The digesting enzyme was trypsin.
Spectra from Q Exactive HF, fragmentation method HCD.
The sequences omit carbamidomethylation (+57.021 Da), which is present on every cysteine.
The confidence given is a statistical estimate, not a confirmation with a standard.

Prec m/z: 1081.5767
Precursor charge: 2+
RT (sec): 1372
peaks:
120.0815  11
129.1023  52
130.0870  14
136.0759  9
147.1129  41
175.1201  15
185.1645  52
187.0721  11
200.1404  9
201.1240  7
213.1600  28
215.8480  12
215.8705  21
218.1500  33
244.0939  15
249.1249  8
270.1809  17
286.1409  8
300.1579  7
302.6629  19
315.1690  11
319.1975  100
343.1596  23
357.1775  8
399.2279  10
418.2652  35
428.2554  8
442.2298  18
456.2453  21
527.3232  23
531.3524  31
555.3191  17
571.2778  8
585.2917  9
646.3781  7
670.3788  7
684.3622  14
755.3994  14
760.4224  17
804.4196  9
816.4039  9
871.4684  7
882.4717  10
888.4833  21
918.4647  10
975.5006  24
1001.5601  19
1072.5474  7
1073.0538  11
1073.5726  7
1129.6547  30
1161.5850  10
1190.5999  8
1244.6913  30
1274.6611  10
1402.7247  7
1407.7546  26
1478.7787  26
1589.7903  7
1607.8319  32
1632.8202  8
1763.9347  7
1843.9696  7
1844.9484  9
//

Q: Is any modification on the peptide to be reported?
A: The answer is no.

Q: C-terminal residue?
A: K, lysine.

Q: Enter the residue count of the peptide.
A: The peptide is 20 residues long.

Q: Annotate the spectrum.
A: y1 +K = 147.11, y2 +A = 218.15, y3 +T = 319.20, y4 +V = 418.27, y5 +L = 531.35, y6 +D = 646.38, y7 +N = 760.42, y8 +Q = 888.48, y9 +L = 1001.56, y10 +K = 1129.65, y11 +D = 1244.69, y12 +Y = 1407.75, y13 +A = 1478.78, y14 +E = 1607.83, y14++ = 804.42, y16 +GV = 1763.93, y16++ = 882.47, y18++ +GE = 975.50, b2 +VI = 213.16, b3 +G = 270.18, b4 +E = 399.23, b5 +G = 456.25, b6 +V = 555.32, b7 +E = 684.36, b8 +A = 755.40, b9 +Y = 918.46, b11 +DK = 1161.59, b12 +L = 1274.66, b13 +Q = 1402.72, b15++ +ND = 816.40, b17 +LV = 1843.97, y1-H2O = 129.10, y1-NH3 = 130.09, y2-H2O = 200.14, y2-NH3 = 201.12, y8-NH3 = 871.47, y14-H2O = 1589.79, a2 = 185.16, a6 = 527.32, precursor-H2O++ = 1072.55, precursor-NH3++ = 1073.05, int GE = 187.07, int GEG = 244.09, int EGV = 286.14, int IGE = 300.16, int NDL = 343.16, int IGEG = 357.18, int NDLV = 442.23, immonium Y = 136.08

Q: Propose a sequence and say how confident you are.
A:
#1 VIGEGVEAYDKLQNDLVTAK (prob. 99%)

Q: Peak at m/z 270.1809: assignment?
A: The ion b3 gives the peak at m/z 270.1809; it corresponds to the first 3 residues (VIG), charge 1+.

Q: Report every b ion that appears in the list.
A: b2, b3, b4, b5, b6, b7, b8, b9, b11, b12, b13, b15 and b17.